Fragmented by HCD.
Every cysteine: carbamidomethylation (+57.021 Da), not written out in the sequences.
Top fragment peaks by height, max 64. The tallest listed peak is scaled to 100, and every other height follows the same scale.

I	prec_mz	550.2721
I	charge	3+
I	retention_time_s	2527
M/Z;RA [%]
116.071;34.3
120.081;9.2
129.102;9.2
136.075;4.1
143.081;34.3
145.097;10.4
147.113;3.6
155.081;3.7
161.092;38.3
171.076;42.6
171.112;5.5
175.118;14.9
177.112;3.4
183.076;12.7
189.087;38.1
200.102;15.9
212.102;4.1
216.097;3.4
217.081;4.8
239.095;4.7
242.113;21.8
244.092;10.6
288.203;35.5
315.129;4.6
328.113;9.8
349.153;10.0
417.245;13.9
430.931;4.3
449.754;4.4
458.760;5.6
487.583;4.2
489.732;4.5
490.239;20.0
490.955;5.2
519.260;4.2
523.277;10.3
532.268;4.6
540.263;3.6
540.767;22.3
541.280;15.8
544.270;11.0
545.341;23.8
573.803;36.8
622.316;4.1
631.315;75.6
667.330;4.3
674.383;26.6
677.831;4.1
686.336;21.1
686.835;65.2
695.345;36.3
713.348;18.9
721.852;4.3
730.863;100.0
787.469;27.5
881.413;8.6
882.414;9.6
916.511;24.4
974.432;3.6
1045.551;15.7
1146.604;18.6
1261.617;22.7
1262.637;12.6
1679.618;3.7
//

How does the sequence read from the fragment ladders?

Given a precursor m/z of 550.2721 and a charge of 3+, the neutral mass equals 1647.794 Da.

The y series goes from the C-terminus, and its starting value is water plus a proton (19.018):
y1 175.118: +156.100 = R
y2 288.203: +113.085 = L/I
y3 417.245: +129.042 = E
y4 545.341: +128.096 = K
y5 674.383: +129.042 = E
y6 787.469: +113.086 = L/I
y7 916.511: +129.042 = E
y8 1045.551: +129.040 = E
y9 1146.604: +101.053 = T
y10 1261.617: +115.013 = D
Mass difference, last y ion to MH+: 387.18 = a gap, left open

So far the sequence reads {387.18}DTEELEKELR, with masses in place of the unread parts. Read L as L or I.

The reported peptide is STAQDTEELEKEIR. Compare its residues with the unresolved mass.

387.18 Da is STAQ, whose residues add up to 387.175.
Peptide mass: 1647.795 Da (calculated).

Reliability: 0.99
Annotation: 161.092 a2, 171.076 b2-H2O, 175.118 y1, 189.087 b2, 200.102 int(AQ), 216.097 int(QD-CO), 217.081 int(DT), 242.113 b3-H2O, 244.092 int(QD), 288.203 y2, 315.129 int(AQD), 417.245 y3, 449.754 y7-H2O^2, 458.760 y7^2, 523.277 y8^2, 544.270 parent-H2O^3, 545.341 y4, 573.803 y9^2, 622.316 y10-H2O^2, 631.315 y10^2, 674.383 y5, 686.336 y11-H2O^2, 686.835 y11-NH3^2, 695.345 y11^2, 721.852 y12-H2O^2, 730.863 y12^2, 787.469 y6, 916.511 y7, 1045.551 y8, 1146.604 y9, 1261.617 y10